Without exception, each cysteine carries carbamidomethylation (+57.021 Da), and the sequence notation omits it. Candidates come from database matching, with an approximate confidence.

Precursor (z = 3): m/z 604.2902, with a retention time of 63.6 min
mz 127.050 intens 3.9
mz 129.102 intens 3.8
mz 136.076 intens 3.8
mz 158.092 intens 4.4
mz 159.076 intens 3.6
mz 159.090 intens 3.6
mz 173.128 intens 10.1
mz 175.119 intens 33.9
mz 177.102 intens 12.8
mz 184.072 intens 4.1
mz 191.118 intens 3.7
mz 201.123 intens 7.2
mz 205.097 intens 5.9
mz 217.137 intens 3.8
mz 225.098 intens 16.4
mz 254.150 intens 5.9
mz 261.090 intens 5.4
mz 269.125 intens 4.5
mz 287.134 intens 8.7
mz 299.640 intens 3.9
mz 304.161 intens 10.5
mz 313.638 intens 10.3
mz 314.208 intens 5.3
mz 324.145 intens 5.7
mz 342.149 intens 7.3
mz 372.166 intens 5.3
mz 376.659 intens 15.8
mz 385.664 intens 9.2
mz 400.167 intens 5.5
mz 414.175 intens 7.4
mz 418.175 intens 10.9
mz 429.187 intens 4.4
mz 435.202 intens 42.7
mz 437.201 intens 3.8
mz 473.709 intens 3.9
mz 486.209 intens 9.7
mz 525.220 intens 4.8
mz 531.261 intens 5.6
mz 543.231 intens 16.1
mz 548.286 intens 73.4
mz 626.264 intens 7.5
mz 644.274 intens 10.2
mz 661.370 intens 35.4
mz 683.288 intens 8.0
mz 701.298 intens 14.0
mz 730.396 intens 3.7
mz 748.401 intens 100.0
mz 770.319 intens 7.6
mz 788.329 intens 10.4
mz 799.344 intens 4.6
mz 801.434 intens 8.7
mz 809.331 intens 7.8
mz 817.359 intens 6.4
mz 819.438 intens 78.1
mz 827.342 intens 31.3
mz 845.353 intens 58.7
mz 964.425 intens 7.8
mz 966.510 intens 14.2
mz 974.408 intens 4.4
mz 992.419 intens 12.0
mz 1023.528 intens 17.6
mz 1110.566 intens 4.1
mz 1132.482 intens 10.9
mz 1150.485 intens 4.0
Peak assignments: y1 +R 175.12 | y2 +E 304.16 | y3 +M 435.20 | y4 +L 548.29 | y5 +L 661.37 | y6 +S 748.40 | y7 +A 819.44 | y8 +F 966.51 | y9 +G 1023.53 | y10 +S 1110.57 | b2 +HS 225.10 | b3 +F 372.17 | b4 +G 429.19 | b5 +G 486.21 | b6 +G 543.23 | b7 +T 644.27 | b8 +G 701.30 | b9 +S 788.33 | b10 +G 845.35 | b11 +F 992.42 | b13 +AS 1150.49 | y1-NH3 158.09 | y2-NH3 287.13 | y3-NH3 418.18 | y4-NH3 531.26 | y6-H2O 730.40 | y7-H2O 801.43 | b6-H2O 525.22 | b7-H2O 626.26 | b7-H2O 2+ 313.64 | b8-H2O 683.29 | b8-H2O 2+ 342.15 | b9-H2O 770.32 | b9-H2O 2+ 385.66 | b10-H2O 827.34 | b10-H2O 2+ 414.18 | b11-H2O 974.41 | b13-H2O 1132.48 | a10 817.36 | a11 964.43 | int(GT) 159.08 | int(SL-CO) 173.13 | int(FG-CO) 177.10 | int(SL) 201.12 | int(FG) 205.10 | int(ME) 261.09 | int(SLL) 314.21
Match: HSFGGGTGSGFASLLMER (confidence 99%)
Monoisotopic mass: 1809.8468 Da
Precursor error: +1.1 ppm
Bond coverage: 16 of 17
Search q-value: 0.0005
Measured neutral mass: 1809.849 Da
Order not fixed by the main ion series: H1-S2

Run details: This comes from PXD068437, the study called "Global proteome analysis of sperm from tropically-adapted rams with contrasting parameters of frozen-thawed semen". The sample material stems from Ovis aries. Sample details: strain: hair sheep. Proteolysis: trypsin. The mass spectrometer used for acquisition was Q Exactive Plus.